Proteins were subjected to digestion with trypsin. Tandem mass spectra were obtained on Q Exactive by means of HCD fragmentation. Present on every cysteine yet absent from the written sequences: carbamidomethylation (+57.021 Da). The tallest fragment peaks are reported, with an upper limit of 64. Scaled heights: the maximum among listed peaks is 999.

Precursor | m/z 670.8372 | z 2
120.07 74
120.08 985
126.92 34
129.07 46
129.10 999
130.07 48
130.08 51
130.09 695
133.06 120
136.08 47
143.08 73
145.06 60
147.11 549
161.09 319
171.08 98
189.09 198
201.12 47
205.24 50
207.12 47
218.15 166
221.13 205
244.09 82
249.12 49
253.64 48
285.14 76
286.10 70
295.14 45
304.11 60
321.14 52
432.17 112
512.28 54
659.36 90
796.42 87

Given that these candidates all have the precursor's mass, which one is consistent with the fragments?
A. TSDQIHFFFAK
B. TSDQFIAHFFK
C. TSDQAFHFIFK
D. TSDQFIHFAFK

A, TSDQIHFFFAK. How many b and y ions does each candidate match? 8 for A, 4 for B, 4 for C and 5 for D.

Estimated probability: 0.99
Ion assignments: y1-H2O+ (129.10) | immonium F (120.08) | y1-NH3+ (130.09) | y1+ (147.11) | a2+ (161.09) | b2+ (189.09) | y2+ (218.15) | b4+ (432.17) | b2-H2O+ (171.08) | y5+ (659.36) | y6+ (796.42) | int DQ (244.09) | int HF (285.14) | b3-H2O+ (286.10) | b3+ (304.11) | y4+ (512.28) | y2-NH3+ (201.12) | int FF (295.14)